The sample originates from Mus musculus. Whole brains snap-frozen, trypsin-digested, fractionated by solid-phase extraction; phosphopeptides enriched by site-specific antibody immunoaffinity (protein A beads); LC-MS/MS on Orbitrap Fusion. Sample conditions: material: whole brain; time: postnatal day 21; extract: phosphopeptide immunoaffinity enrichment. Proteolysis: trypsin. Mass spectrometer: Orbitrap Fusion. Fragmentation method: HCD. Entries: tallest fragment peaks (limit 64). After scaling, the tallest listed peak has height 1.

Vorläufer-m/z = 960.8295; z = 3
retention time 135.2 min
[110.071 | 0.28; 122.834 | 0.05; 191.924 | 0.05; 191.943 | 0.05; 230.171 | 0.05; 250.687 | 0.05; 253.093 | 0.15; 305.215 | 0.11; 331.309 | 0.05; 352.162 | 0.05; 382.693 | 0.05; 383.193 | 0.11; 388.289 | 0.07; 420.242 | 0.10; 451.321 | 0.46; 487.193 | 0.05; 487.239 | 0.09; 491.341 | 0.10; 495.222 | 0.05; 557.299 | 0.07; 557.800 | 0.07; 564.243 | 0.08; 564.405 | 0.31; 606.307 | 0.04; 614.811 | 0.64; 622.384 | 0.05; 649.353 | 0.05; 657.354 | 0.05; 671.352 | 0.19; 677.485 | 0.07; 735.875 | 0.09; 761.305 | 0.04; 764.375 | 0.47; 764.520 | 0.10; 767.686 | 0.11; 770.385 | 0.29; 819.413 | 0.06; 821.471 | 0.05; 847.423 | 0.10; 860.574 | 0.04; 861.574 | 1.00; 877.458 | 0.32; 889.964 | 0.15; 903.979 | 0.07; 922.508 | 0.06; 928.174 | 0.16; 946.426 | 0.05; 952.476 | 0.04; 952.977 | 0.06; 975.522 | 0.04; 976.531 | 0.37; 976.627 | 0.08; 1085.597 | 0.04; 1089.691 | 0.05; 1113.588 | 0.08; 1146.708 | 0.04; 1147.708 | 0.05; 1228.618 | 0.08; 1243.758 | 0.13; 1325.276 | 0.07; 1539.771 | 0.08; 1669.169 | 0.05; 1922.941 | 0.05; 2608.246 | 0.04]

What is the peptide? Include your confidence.
[TMTpro]-DTQDIVHDLES[Phospho]PGIDPSIIK[TMTpro]
Match confidence: very high, 99%

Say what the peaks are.
861.57 is y5, 614.81 is b8^2, 764.38 is b4, 451.32 is y1, 976.53 is b6, 877.46 is b5, 564.41 is y2, 770.39 is b11-H3PO4^2, 110.07 is immonium H, 671.35 is b9^2, 928.17 is precursor-H3PO4^3, 253.09 is internal HD, 1243.76 is y9, 383.19 is internal PGID, 305.22 is cleaved tag, 764.52 is y4, 420.24 is b1, 847.42 is b13-H3PO4^2, 735.88 is b10^2, 1228.62 is b8, 1113.59 is b7, 557.80 is b7^2+i, 557.30 is b7^2, 677.49 is y3, 622.38 is y9^2, 495.22 is internal HDLE, 352.16 is internal VHD, 1089.69 is y7, 649.35 is b3, 1147.71 is y8+i, 1146.71 is y8, 1085.60 is a7

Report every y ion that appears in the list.
y1, y2, y3, y4, y5, y7, y8 and y9.